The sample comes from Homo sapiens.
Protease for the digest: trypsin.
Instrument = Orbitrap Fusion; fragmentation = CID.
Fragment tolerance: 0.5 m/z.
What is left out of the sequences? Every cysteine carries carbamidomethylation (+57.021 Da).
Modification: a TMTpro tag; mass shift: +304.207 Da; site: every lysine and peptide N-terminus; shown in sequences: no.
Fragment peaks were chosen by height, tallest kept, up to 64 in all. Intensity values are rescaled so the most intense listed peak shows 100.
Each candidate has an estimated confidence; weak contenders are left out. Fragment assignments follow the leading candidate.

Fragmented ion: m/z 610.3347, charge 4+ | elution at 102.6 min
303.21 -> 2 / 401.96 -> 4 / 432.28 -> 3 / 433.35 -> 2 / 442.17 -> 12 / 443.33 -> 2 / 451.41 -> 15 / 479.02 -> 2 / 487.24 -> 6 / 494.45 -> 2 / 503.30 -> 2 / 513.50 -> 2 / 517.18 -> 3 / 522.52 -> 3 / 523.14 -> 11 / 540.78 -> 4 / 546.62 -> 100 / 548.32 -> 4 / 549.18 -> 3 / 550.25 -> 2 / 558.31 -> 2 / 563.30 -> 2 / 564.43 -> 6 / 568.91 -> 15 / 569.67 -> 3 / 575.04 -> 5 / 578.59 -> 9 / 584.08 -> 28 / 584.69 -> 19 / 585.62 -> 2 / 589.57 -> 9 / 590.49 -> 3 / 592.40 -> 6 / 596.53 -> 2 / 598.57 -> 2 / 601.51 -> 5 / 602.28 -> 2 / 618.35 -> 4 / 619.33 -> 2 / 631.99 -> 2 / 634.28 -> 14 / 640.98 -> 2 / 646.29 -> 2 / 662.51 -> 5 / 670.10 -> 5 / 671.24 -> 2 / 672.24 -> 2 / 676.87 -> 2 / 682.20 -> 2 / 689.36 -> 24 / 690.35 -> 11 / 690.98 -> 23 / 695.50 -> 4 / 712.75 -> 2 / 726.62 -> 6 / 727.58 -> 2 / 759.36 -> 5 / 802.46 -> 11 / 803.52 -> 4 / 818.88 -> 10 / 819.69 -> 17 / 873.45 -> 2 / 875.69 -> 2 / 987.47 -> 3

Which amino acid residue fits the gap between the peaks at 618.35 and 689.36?
Spacing 71.01 -> alanine (A), residue mass 71.04.

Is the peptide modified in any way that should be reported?
No.

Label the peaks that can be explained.
y3 +EQR 432.28, y4 +A 503.30, y5 +D 618.35, y6 +A 689.36, y7 +I 802.46, y8 +A 873.45, y9 +N 987.47, y9^2 494.45, y10^2 +Q 558.31, b9^2 818.88, b9^3 546.62, y5 M+1 619.33, y6 M+1 690.35, y7 M+1 803.52

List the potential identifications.
KQCANLQNAIADAEQR, 0.99

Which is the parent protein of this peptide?
Keratin, type II cytoskeletal 5 (KRT5, P13647), residues 405 to 420.